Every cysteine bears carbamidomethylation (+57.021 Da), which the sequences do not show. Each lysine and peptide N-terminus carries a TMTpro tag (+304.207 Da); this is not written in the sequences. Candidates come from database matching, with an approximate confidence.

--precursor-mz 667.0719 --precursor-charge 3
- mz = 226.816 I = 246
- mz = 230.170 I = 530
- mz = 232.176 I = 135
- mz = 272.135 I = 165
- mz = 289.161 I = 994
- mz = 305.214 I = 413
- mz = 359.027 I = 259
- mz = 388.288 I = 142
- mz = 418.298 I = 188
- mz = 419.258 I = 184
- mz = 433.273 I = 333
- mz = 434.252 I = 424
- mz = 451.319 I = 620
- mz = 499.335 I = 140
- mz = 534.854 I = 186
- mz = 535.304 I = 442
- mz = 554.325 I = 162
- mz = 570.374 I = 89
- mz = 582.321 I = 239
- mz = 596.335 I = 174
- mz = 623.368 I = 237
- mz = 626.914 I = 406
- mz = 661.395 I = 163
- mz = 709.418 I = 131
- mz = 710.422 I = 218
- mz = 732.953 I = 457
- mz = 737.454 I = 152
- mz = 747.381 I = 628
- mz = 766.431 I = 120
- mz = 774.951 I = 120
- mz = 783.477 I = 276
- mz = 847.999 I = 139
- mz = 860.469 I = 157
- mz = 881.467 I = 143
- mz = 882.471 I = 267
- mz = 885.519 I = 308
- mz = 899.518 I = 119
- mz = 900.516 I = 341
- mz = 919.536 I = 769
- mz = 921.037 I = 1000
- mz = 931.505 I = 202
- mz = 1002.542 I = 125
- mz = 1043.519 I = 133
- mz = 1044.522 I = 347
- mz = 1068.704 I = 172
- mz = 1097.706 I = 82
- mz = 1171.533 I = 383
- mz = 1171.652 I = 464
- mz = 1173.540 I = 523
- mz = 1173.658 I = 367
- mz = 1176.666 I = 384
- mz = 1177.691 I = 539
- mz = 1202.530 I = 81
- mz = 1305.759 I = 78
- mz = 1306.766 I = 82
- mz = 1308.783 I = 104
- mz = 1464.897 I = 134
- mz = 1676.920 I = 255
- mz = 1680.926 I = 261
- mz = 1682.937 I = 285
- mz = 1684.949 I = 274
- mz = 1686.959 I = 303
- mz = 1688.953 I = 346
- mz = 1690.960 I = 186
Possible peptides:
- ETPDLAANKK 99%
Modifications: only the fixed ones
Precursor error: +0.4 ppm
Explained intensity: 29%
Neutral mass: 1998.194 Da
Order taken from the database: P3-D4, N8-K9
Fragment ions: intact tag at 305.21 | b1+ at 434.25 | y1+ at 451.32 | y3++ at 499.34 | y4++ at 534.85 | b2+ at 535.30 | y5++ at 570.37 | y6++ at 626.91 | precursor-NH3+++ at 661.40 | y8++ at 732.95 | b4+ at 747.38 | b9-NH3++ at 766.43 | b9++ at 774.95 | y9++ at 783.48 | b5+ at 860.47 | b6+ at 931.51 | b7+ at 1002.54 | y4+ at 1068.70 | y8+ at 1464.90

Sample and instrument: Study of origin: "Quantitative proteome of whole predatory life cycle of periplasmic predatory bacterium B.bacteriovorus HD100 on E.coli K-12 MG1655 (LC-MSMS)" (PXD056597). The sample derives from Bdellovibrio bacteriovorus HD100. Sample conditions: strain: HD100 and K-12 MG1655; material: cell pellet; genotype: wild type; medium: Ca/HEPES buffer. Enzymatic digestion was performed using trypsin. Spectra from Orbitrap Fusion Lumos.